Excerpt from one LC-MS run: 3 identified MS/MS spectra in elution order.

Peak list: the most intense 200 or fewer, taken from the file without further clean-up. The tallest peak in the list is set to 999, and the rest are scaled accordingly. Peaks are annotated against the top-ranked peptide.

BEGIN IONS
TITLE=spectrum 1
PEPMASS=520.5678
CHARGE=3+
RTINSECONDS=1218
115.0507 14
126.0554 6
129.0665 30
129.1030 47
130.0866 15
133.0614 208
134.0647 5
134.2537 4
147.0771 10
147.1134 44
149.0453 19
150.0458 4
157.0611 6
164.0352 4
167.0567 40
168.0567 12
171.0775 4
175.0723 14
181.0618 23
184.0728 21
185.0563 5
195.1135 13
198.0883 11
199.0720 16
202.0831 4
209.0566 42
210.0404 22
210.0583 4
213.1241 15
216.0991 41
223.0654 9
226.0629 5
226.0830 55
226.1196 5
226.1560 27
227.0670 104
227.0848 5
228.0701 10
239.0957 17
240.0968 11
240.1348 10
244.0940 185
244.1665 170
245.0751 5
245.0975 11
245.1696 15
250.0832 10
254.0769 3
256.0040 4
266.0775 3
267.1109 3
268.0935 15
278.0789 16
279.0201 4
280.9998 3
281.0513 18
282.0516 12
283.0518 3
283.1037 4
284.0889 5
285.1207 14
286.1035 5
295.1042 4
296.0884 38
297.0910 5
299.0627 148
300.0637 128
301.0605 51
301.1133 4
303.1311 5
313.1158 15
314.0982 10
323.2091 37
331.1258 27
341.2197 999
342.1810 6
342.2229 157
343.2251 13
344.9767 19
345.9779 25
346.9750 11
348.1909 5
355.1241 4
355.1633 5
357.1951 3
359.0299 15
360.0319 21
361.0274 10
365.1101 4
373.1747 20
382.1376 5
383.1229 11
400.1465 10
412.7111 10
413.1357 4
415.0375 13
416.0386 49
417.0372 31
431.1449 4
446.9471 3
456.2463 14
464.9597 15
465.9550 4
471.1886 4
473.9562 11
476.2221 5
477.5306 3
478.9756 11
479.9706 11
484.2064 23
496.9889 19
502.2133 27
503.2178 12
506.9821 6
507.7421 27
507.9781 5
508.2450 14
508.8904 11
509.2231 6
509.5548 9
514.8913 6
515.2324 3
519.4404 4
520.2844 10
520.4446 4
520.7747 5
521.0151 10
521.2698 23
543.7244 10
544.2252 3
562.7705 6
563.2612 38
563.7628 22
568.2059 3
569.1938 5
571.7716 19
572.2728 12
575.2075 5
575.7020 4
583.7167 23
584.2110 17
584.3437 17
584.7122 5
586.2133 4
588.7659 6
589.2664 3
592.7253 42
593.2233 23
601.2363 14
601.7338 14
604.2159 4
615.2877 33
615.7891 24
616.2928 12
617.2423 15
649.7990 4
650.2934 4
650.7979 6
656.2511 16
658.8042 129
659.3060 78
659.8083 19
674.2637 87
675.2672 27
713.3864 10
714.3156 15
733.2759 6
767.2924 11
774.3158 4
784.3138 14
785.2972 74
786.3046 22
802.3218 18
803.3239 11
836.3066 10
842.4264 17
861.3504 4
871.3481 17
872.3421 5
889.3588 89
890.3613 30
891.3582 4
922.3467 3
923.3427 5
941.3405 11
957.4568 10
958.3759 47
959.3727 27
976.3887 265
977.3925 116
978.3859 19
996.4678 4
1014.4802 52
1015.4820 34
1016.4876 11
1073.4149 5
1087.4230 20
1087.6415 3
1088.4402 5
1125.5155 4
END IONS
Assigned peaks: y1-H2O = 129.1030, y1-NH3 = 130.0866, internal SS-CO = 147.0771, y1 = 147.1134, internal SS-H2O = 157.0611, internal SS = 175.0723, internal PP = 195.1135, a2 = 216.0991, b2-H2O = 226.0830, y2-H2O = 226.1560, b2-NH3 = 227.0670, b2-NH3+i = 228.0701, b2 = 244.0940, y2 = 244.1665, b2+i = 245.0975, y2+i = 245.1696, internal QGD = 301.1133, a3 = 303.1311, b3-H2O = 313.1158, b3-NH3 = 314.0982, y3-H2O = 323.2091, b3 = 331.1258, y3 = 341.2197, y3+i = 342.2229, y3+2i = 343.2251, y6-H2O(2+) = 348.1909, internal EKD-H2O = 355.1633, y6(2+) = 357.1951, internal EKD = 373.1747, b4-H2O = 400.1465, y7-H2O(2+) = 412.7111, internal GDEE = 431.1449, y4 = 456.2463, internal DEEK = 502.2133, internal DEEK+i = 503.2178, y9(2+) = 507.7421, y9(2+)+i = 508.2450, prec-NH3(3+) = 514.8913, b10-H2O(2+) = 543.7244, b10-H2O(2+)+i = 544.2252, y10-H2O(2+) = 562.7705, y10-NH3(2+) = 563.2612, y10-NH3(2+)+i = 563.7628, y10(2+) = 571.7716, y10(2+)+i = 572.2728, y5 = 584.3437, b6-NH3 = 586.2133, b11-H2O(2+) = 601.2363, b11-NH3(2+) = 601.7338, y11(2+) = 615.2877, y11(2+)+i = 615.7891, y11(2+)+2i = 616.2928, y12-H2O(2+) = 649.7990, y12(2+) = 658.8042, y12(2+)+i = 659.3060, y12(2+)+2i = 659.8083, y6 = 713.3864, y13-NH3(2+) = 714.3156, y7 = 842.4264, y8 = 957.4568, y9-H2O = 996.4678, y9 = 1014.4802, y9+i = 1015.4820, y9+2i = 1016.4876, b10-NH3 = 1087.4230, y10-NH3 = 1125.5155
Rank 1: DQSSQGDEEKDPPK, probability 99%
Share of listed intensity explained: 52% | Bond coverage: 12 of 13 | Protein's organism: Homo sapiens

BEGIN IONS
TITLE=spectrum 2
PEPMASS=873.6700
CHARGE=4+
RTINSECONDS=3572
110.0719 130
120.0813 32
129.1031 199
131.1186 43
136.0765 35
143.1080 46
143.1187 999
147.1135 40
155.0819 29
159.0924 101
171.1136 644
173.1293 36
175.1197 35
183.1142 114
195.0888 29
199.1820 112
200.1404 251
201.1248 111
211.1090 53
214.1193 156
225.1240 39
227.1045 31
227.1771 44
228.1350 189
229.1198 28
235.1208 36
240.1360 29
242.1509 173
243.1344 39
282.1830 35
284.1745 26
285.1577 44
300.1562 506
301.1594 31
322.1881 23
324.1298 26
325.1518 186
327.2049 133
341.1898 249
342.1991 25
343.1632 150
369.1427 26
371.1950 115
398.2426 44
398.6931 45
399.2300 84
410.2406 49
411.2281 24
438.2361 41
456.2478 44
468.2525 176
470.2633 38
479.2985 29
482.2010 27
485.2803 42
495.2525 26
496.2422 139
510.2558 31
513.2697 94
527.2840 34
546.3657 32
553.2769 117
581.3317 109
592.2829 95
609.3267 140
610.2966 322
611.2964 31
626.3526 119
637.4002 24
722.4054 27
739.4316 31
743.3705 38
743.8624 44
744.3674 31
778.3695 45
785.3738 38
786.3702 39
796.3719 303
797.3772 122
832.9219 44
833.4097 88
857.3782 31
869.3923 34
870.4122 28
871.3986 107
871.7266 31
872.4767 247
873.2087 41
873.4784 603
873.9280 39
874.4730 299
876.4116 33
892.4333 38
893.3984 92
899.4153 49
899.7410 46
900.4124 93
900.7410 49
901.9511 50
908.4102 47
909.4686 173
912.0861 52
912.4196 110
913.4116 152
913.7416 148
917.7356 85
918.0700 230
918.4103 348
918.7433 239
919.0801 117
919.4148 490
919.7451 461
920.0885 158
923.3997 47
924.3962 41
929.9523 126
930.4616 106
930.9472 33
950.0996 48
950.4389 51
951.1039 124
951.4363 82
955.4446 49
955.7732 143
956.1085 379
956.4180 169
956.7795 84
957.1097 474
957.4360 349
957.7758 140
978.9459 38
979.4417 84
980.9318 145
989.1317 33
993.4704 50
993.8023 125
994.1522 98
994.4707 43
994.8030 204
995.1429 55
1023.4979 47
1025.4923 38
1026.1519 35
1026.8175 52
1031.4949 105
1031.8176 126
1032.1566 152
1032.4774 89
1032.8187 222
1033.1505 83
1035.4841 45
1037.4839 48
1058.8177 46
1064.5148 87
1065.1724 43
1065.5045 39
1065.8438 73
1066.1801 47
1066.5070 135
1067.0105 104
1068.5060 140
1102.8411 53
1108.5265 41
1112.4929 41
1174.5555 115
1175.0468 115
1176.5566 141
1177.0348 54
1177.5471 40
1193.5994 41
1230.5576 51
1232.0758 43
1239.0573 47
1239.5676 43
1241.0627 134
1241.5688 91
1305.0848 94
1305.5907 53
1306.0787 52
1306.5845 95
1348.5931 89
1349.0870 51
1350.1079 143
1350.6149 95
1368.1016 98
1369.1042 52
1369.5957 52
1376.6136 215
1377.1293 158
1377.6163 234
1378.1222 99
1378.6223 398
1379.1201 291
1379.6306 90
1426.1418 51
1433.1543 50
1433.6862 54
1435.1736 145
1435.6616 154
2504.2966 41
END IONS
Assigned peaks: imm. H = 110.0719, y1-H2O = 129.1031, a2 = 143.1187, y1 = 147.1135, internal GP = 155.0819, imm. W = 159.0924, b2 = 171.1136, internal GH = 195.0888, internal LL-CO = 199.1820, internal NL-CO = 200.1404, internal EV-CO = 201.1248, internal EV-H2O = 211.1090, internal VN = 214.1193, internal IE-H2O = 225.1240, internal LL = 227.1771, internal NL = 228.1350, internal EV = 229.1198, internal IE = 243.1344, y2 = 284.1745, internal NGL = 285.1577, b3 = 300.1562, b3+i = 301.1594, internal EVN-H2O = 325.1518, internal VNL = 327.2049, y3 = 341.1898, internal EVN = 343.1632, internal NLLG = 398.2426, y7(2+) = 398.6931, b4 = 399.2300, internal IEVN = 456.2478, b5-H2O = 495.2525, b5-NH3 = 496.2422, b5 = 513.2697, y5 = 553.2769, y6-H2O = 592.2829, b6-NH3 = 609.3267, y6 = 610.2966, y6+i = 611.2964, b6 = 626.3526, b7-NH3 = 722.4054, b7 = 739.4316, y7-H2O = 778.3695, y7 = 796.3719, y7+i = 797.3772, y15(2+) = 832.9219, y8-NH3 = 892.4333, y8 = 909.4686, y25(3+) = 918.0700, y25(3+)+i = 918.4103, y25(3+)+2i = 918.7433, y25(3+)+3i = 919.0801, y17(2+) = 929.9523, y17(2+)+i = 930.4616, y26(3+) = 955.7732, y26(3+)+i = 956.1085, y27(3+) = 993.4704, y27(3+)+i = 993.8023, y28(3+) = 1031.4949, y29(3+) = 1064.5148, y19(2+) = 1066.5070, y19(2+)+i = 1067.0105, y21(2+) = 1174.5555, y11 = 1193.5994, y22-NH3(2+) = 1230.5576, y22(2+) = 1239.0573, y22(2+)+i = 1239.5676, y25-NH3(2+) = 1368.1016, y25(2+) = 1376.6136, y26(2+) = 1433.1543, y13-H2O = 1433.6862
Rank 1: GIEVNLLGSMESESWGHRGEENGLLWGPDGHK picked at isotope +1, probability 90%
Share of listed intensity explained: 44% | Bond coverage: 19 of 31 | Protein's organism: Homo sapiens

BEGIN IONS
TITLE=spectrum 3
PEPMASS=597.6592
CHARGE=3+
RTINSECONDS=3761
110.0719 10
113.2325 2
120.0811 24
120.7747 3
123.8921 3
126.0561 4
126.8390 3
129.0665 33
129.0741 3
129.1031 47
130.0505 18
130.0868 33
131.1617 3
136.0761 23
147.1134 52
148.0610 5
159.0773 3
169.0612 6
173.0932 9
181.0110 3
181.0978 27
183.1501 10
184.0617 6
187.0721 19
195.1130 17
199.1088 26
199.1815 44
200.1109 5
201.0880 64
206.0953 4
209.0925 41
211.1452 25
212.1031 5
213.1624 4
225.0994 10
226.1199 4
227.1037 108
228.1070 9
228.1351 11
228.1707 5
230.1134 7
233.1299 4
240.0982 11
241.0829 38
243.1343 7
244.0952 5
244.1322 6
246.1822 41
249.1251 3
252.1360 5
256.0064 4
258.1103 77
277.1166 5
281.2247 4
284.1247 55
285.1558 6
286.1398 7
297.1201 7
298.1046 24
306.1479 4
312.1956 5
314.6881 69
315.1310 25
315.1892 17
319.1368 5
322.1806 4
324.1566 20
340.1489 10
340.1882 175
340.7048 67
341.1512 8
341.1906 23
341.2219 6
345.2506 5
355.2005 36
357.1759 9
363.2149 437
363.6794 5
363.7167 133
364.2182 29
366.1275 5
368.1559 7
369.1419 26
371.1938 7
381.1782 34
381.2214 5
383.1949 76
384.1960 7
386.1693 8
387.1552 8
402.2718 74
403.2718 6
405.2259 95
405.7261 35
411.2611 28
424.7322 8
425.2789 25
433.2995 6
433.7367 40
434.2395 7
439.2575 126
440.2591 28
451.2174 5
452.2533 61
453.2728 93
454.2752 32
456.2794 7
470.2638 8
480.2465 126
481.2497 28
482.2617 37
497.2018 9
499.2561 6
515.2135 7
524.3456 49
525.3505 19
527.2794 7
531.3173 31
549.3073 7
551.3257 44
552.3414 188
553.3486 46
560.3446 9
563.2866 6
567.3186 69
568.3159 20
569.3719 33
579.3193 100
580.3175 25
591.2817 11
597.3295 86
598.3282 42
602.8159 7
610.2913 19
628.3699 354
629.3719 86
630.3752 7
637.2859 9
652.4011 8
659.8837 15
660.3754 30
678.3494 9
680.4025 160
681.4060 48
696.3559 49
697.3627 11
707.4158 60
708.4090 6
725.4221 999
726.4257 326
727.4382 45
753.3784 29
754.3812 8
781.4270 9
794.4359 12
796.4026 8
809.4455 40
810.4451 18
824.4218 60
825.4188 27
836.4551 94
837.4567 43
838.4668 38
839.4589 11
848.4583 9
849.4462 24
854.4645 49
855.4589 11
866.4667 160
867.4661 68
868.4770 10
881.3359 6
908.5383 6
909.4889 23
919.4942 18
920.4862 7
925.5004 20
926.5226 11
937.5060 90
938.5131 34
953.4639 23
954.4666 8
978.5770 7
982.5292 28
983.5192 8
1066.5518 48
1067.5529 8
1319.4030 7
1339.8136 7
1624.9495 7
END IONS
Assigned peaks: internal GA = 129.0665, y1-H2O = 129.1031, y1-NH3 = 130.0868, y1 = 147.1134, internal EG-CO = 159.0773, internal EG-H2O = 169.0612, internal AE-CO = 173.0932, a2 = 183.1501, internal EG = 187.0721, internal PP = 195.1130, internal PE-CO = 199.1088, internal PE-CO+i = 200.1109, internal AE = 201.0880, internal PE-H2O = 209.0925, b2 = 211.1452, internal LV = 213.1624, internal PE = 227.1037, internal PE+i = 228.1070, internal VQ = 228.1351, y2-H2O = 228.1707, internal QE-CO = 230.1134, internal QE-H2O = 240.0982, internal EL = 243.1343, y2 = 246.1822, internal QE = 258.1103, internal PEG = 284.1247, internal EGV = 286.1398, internal QEG-H2O = 297.1201, internal EPP-H2O = 306.1479, a3 = 312.1956, y6(2+) = 314.6881, internal QEG = 315.1310, y6(2+)+i = 315.1892, b3-H2O = 322.1806, internal EPP = 324.1566, b3 = 340.1882, b3+i = 341.1906, internal LVQ = 341.2219, y3 = 345.2506, internal VQE = 357.1759, y7(2+) = 363.2149, y7(2+)+i = 363.7167, y7(2+)+2i = 364.2182, internal PPEG = 381.1782, internal PEGV = 383.1949, internal PEGV+i = 384.1960, internal QEGA = 386.1693, internal EGAE = 387.1552, y4 = 402.2718, y4+i = 403.2718, a4 = 425.2789, internal PELV = 439.2575, internal PELV+i = 440.2591, b4 = 453.2728, b4+i = 454.2752, internal ELVQ = 470.2638, internal PPEGV = 480.2465, internal PPEGV+i = 481.2497, internal PEGVV = 482.2617, a5 = 524.3456, a5+i = 525.3505, y5 = 531.3173, b5 = 552.3414, b5+i = 553.3486, internal PELVQ = 567.3186, internal PPEGVV = 579.3193, internal PPEGVV+i = 580.3175, y6 = 628.3699, y6+i = 629.3719, y6+2i = 630.3752, a6 = 652.4011, b6 = 680.4025, b6+i = 681.4060, internal PELVQE = 696.3559, internal PELVQE+i = 697.3627, y7-H2O = 707.4158, y7 = 725.4221, y7+i = 726.4257, b7 = 809.4455, b7+i = 810.4451, y8-H2O = 836.4551, y8-H2O+i = 837.4567, a8 = 838.4668, b8-H2O = 848.4583, b8-NH3 = 849.4462, y8 = 854.4645, b8 = 866.4667, b8+i = 867.4661, b8+2i = 868.4770, b9-H2O = 919.4942, y9 = 925.5004, b9 = 937.5060, b9+i = 938.5131, y10 = 982.5292, b10 = 1066.5518, b10+i = 1067.5529
Rank 1: IPELVQEGAEPPEGVVK, probability 95%
Share of listed intensity explained: 80% | Bond coverage: 15 of 16 | Protein's organism: Homo sapiens

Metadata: Sample from Homo sapiens. Digestion: trypsin. Fragmentation by HCD.